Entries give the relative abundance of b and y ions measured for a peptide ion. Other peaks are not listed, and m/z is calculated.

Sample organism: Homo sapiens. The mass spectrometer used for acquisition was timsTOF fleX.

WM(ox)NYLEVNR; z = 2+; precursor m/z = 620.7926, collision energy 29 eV
```
	517.273[40] = y(4)
	630.357[56] = y(5)
	793.420[77] = y(6)
	853.355[37] = b(6)
	907.463[100] = y(7)
	952.423[62] = b(7)
	1066.466[62] = b(8)
```

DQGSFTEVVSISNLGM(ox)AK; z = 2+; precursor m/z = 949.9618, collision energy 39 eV
```
	422.207[33] = y(4)
	535.215[43] = b(5)
	535.291[81] = y(5)
	636.262[14] = b(6)
	649.334[29] = y(6)
	736.366[100] = y(7)
	765.305[67] = b(7)
	849.450[49] = y(8)
	864.373[38] = b(8)
	936.482[64] = y(9)
	963.442[31] = b(9)
	1035.550[49] = y(10)
	1050.474[42] = b(10)
	1134.619[56] = y(11)
	1263.661[49] = y(12)
	1477.717[56] = b(14)
```

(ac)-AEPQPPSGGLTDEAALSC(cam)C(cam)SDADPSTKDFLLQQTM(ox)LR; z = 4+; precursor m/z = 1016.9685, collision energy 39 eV
```
	435.238[47] = y(3)
	468.209[23] = b(4)
	664.345[69] = y(5)
	792.403[59] = y(6)
	847.451[100] = y(14)²⁺
	904.964[99] = y(15)²⁺
	905.487[28] = y(7)
	1018.571[49] = y(8)
	1041.512[78] = y(18)²⁺
	1121.528[65] = y(19)²⁺
	1201.543[57] = y(20)²⁺
	1245.059[70] = y(21)²⁺
	1337.120[52] = y(23)²⁺
	1693.894[28] = y(14)
```

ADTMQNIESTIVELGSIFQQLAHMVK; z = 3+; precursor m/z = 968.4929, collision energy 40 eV
```
	288.119[23] = b(3)
	419.159[92] = b(4)
	547.218[37] = b(5)
	651.355[54] = y(11)²⁺
	661.261[68] = b(6)
	774.345[35] = b(7)
	850.464[96] = y(15)²⁺
	903.388[47] = b(8)
	957.529[46] = y(17)²⁺
	1001.046[55] = y(18)²⁺
	1065.567[75] = y(19)²⁺
	1101.587[43] = y(9)
	1122.109[100] = y(20)²⁺
	1179.130[64] = y(21)²⁺
	1204.551[43] = b(11)
	1243.160[63] = y(22)²⁺
	1358.725[11] = y(12)
	1600.852[27] = y(14)
```

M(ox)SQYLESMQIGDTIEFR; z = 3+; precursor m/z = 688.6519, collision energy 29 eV
```
	451.230[35] = y(3)
	665.362[53] = y(5)
	713.338[38] = y(12)²⁺
	780.389[71] = y(6)
	837.410[100] = y(7)
	851.411[31] = y(14)²⁺
	855.355[28] = b(7)
	915.441[48] = y(15)²⁺
	950.494[7] = y(8)
	1078.553[31] = y(9)
	1114.454[44] = b(9)
```

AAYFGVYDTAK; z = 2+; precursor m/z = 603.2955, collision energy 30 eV
```
	306.145[5] = b(3)
	319.198[7] = y(3)
	434.225[7] = y(4)
	453.213[5] = b(4)
	510.235[7] = b(5)
	597.288[34] = y(5)
	609.303[11] = b(6)
	696.356[29] = y(6)
	753.378[100] = y(7)
	772.366[7] = b(7)
	887.393[1] = b(8)
	900.446[78] = y(8)
	988.441[4] = b(9)
	1063.510[13] = y(9)
	1134.547[11] = y(10)
```